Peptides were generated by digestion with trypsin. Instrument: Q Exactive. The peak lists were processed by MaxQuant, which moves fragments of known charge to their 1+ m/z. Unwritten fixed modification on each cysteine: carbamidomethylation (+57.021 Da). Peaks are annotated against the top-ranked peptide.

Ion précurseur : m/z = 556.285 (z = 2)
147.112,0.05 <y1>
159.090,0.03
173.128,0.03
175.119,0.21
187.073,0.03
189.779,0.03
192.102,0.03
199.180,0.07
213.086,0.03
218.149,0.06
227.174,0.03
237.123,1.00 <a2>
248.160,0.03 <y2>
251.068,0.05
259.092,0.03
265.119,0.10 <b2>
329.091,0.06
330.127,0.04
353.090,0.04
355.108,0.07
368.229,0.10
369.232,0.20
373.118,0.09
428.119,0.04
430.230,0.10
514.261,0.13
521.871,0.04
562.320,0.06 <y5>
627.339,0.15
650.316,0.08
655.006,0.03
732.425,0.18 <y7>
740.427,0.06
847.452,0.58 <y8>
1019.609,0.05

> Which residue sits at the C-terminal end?
Lysine, i.e. K.

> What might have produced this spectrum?
#1 TYDGINSITK (99%)

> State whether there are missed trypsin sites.
None present.

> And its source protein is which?
Actin-related protein 3 (arx-1, Q9N4I0), residues 262 to 271.

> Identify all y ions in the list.
y1, y2, y5, y7 and y8.